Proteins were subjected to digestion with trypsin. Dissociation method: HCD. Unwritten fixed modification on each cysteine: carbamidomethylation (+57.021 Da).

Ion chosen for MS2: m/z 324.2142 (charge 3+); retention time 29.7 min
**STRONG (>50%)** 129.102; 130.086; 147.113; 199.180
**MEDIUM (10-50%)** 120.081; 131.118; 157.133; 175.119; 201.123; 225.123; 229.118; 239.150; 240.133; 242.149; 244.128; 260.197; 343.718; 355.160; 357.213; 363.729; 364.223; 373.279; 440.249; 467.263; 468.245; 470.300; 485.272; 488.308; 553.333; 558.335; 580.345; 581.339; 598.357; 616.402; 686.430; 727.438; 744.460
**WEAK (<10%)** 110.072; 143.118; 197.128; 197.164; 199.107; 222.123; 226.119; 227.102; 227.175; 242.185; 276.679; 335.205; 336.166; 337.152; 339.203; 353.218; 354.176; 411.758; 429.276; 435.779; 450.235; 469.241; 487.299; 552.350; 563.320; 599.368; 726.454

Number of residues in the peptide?
Number of residues: 8.

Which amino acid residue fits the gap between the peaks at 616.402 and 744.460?
The interval measures 128.058 and matches glutamine (Q), residue mass 128.059.

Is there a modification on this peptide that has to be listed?
No, there is none to report.

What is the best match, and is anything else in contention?
IIQKDIIK [99%]

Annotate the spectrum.
ion	m/z
y1-H2O	129.102
y1	147.113
a2	199.180
y1-NH3	130.086
y5	616.402
y6-NH3++	364.223
y4	488.308
y2	260.197
y6-H2O++	363.729
y3	373.279
y6-NH3	727.438
b5-H2O	580.345
y4-H2O	470.300
y6	744.460
int. KDI	357.213
int. DI	229.118
int. IQKD	485.272
int. IQ	242.149
int. KD	244.128
b5	598.357
int. DI-CO	201.123
y7++	429.276
y2-H2O	242.185
b2	227.175
y6-H2O	726.454